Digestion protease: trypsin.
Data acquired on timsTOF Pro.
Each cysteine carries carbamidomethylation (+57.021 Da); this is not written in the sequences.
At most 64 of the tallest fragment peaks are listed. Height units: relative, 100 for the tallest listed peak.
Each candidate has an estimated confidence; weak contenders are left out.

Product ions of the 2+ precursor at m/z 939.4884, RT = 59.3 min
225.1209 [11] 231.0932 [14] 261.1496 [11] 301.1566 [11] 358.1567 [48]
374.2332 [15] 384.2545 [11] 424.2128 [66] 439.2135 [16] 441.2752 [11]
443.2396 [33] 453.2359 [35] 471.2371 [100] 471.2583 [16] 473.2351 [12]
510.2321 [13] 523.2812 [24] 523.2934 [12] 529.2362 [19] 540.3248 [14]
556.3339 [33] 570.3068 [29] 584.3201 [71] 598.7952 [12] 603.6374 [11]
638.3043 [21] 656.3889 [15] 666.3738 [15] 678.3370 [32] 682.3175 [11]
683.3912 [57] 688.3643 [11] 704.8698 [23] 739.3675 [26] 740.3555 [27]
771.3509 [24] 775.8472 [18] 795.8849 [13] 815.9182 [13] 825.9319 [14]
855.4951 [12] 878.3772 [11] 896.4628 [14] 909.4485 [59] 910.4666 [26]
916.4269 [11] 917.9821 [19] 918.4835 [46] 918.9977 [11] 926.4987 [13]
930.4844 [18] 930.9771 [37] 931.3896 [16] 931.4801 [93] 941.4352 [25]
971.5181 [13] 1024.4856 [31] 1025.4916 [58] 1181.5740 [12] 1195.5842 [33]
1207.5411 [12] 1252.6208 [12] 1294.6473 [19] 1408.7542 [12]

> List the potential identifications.
LEDLIVK[Carbamyl]DGLTDVYNK
Estimated confidence: fairly high, 90%

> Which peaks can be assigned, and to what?
b2-18 at 225.1209; y2 at 261.1496; b3 at 358.1567; internal IVK[Carbamyl] at 384.2545; y3 at 424.2128; b4-18 at 453.2359; b4 at 471.2371; y4 at 523.2812; b10^2+ at 570.3068; b5 at 584.3201; y5 at 638.3043; b12^2+ at 678.3370; b6 at 683.3912; y6 at 739.3675; y8 at 909.4485; parent-18^2+ at 930.4844; parent-17^2+ at 930.9771; y9 at 1024.4856; y10 at 1195.5842; y11 at 1294.6473

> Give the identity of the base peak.
The signal at m/z 471.2371 corresponds to b4, namely the first 4 residues (LEDL), charge 1+.

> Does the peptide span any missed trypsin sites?
Zero missed sites.

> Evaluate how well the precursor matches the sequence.
With a calculated m/z of 939.4964, the error comes to -8.5 ppm.

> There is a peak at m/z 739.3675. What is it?
The ion y6 gives the peak at m/z 739.3675; it corresponds to the last 6 residues (TDVYNK), charge 1+.